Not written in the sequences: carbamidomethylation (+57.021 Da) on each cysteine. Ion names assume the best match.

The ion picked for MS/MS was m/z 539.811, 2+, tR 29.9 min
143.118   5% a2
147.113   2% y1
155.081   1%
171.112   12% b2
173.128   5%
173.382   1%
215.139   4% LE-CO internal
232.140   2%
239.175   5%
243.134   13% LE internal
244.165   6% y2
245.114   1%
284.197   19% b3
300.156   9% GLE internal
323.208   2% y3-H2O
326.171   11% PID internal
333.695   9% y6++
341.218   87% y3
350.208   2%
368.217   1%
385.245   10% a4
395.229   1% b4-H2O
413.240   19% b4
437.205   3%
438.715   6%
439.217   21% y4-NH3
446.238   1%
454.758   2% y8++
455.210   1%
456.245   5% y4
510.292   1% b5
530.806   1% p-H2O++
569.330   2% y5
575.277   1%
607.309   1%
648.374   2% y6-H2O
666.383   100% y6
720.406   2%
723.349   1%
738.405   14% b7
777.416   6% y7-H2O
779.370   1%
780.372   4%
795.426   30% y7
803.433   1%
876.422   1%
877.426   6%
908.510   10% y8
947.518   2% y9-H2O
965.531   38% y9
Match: LGLEPIDPPK, near certain
PTMs: none; Formula: C50H83N11O15; Calculated mass: 1077.6070 Da; Share of listed intensity explained: 90%; Bond coverage: 9 of 9; Protein match: Cytochrome c oxidase subunit 1 (ctaD2, A0A0D8FS82); Protein positions: 97-106; Protein's organism: Ferrimicrobium acidiphilum; Measured neutral mass: 1077.607 Da; Order taken from the database: none

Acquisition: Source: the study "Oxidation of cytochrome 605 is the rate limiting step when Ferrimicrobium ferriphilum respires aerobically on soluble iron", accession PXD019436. The sample analysed here came from Ferrimicrobium acidiphilum DSM 19497. Recorded for this sample: strain: DSM 19497; material: cells. The digest was prepared with trypsin. Mass spectrometer: Orbitrap Fusion. Fragmentation method: HCD.